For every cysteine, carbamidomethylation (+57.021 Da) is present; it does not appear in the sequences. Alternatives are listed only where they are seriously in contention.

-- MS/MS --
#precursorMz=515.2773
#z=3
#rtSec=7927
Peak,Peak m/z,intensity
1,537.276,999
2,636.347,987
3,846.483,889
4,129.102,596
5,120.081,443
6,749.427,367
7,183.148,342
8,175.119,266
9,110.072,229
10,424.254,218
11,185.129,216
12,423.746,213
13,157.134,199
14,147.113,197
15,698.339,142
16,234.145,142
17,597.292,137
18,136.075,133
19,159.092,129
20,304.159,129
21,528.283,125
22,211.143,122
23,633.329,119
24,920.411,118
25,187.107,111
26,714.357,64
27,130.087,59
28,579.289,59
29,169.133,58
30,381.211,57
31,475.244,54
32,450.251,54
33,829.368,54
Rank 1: LAEAAGNAPLVSFQR (0.99)
PTMs: none
Molecular formula: C68H110N20O21
Error: -3.5 ppm
Share of listed intensity explained: 67%
From protein: Transcriptional regulator, GntR family (PP_4283, Q88F16)
Location: 153-167
Observed mass: 1542.810 Da
Order not fixed by the main ion series: L1-A2, E3-A8, F13-Q14
Peak annotations: 120.081 [F immonium] | 157.134 [a2] | 175.119 [y1] | 183.148 [internal PL-CO] | 185.129 [b2] | 187.107 [internal VS] | 211.143 [internal PL] | 423.746 [y7++] | 450.251 [y3] | 537.276 [y4] | 636.347 [y5] | 698.339 [b8] | 749.427 [y6] | 846.483 [y7]

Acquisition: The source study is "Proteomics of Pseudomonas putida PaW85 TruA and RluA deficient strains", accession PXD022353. The sample originates from Pseudomonas putida KT2440. Recorded for this sample: strain: PaW85 (KT2440 isogenic); material: whole cells; genotype: truA deletion; medium: M9 glucose + casamino acids; time: mid-log phase. The protein sample was treated with trypsin for digestion. Instrument | LTQ Orbitrap XL.